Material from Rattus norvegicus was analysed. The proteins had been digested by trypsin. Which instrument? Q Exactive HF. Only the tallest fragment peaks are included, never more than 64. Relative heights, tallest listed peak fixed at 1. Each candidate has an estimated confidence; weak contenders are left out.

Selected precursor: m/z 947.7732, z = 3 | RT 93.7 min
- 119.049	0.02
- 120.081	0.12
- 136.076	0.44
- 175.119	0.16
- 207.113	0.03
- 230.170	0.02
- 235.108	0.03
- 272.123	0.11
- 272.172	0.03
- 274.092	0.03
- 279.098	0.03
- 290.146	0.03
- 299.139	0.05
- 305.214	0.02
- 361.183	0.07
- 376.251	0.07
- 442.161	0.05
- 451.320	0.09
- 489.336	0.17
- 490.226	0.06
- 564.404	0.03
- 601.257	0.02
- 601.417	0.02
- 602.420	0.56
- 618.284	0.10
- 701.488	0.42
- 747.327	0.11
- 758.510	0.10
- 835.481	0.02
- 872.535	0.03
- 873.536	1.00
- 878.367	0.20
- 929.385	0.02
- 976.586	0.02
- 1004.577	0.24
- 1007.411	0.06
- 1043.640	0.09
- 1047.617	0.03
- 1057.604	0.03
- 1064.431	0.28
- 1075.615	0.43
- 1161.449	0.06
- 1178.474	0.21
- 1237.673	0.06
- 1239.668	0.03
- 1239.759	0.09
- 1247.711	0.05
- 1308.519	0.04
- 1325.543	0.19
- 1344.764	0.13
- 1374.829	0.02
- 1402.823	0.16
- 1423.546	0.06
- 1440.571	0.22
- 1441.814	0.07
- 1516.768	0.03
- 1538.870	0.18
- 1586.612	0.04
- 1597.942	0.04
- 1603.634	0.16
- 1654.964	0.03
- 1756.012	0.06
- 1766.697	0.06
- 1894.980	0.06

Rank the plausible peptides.
(+304.21)-ALLVGDMAYYDFNGEMEQEADR, 0.99

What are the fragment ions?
{"120.081": "imm. F", "136.076": "imm. Y", "175.119": "y1", "207.113": "int(AY-CO)", "235.108": "int(AY)", "272.123": "int(VGD)", "279.098": "int(YD)", "290.146": "y2", "305.214": "cleaved tag", "361.183": "y3", "376.251": "b1", "442.161": "int(YYD)", "489.336": "b2", "490.226": "y4", "601.257": "y5-NH3", "602.420": "b3", "618.284": "y5", "701.488": "b4", "747.327": "y6", "758.510": "b5", "873.536": "b6", "878.367": "y7", "976.586": "a7", "1004.577": "b7", "1007.411": "y8", "1047.617": "a8", "1057.604": "b8-H2O", "1064.431": "y9", "1075.615": "b8", "1161.449": "y10-NH3", "1178.474": "y10", "1308.519": "y11-NH3", "1325.543": "y11", "1423.546": "y12-NH3", "1440.571": "y12", "1516.768": "b11", "1586.612": "y13-NH3", "1603.634": "y13", "1766.697": "y14"}

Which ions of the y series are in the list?
y1, y2, y3, y4, y5, y6, y7, y8, y9, y10, y11, y12, y13 and y14.